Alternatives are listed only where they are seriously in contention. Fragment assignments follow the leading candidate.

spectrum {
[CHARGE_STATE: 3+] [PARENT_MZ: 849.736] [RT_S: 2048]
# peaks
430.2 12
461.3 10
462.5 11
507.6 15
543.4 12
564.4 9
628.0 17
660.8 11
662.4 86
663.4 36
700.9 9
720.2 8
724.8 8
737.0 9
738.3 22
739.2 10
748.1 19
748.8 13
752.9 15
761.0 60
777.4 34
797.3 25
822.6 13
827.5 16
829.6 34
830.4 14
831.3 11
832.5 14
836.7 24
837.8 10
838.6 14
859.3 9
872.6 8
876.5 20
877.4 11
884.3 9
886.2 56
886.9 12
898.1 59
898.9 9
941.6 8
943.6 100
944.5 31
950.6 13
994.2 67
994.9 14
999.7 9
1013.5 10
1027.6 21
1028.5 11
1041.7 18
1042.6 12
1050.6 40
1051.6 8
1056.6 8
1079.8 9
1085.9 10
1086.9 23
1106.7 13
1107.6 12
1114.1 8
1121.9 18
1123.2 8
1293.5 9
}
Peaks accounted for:
y5	662.4
y7 +VD	876.5
y8 +H	1013.5
y12 2+	761.0
y13 2+ +H	829.6
y15 2+ +EL	950.6
y16 2+ +S	994.2
y17 2+ +L	1050.6
y18 3+ +A	724.8
y19 2+ +A	1121.9
b10	1027.6
b12 +C(triox)D	1293.5
b15 2+ +KLH	836.7
b17 2+ +VD	943.6
b19 2+ +PE	1056.6
b15-H2O 2+	827.5
y10 2+ or y15-H2O 3+	628.0
y6 or b8	777.4
y14 2+ or b16 2+	886.2
y5 13C	663.4
y7 13C	877.4
b10 13C	1028.5
Candidate peptides:
#1 GTFAALSELHC(triox)DKLHVDPENFR 85%
Formula: C110H167N31O37S; Calculated monoisotopic mass: 2546.1860 Da; Intensity explained: 55%; Precursor neutral mass: 2546.186 Da; Residues whose order the peaks leave open: G1-F3, E8-L9, C11-D12, K13-L14, V16-D17, P18-E19, N20-R22

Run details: Organism of origin: Equus caballus. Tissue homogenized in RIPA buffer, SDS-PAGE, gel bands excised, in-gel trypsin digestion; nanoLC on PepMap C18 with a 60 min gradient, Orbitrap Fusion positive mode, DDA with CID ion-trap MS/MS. The protease used was trypsin. Recorded on Orbitrap Fusion. Fragments were measured at unit resolution, so match them within 0.5 m/z.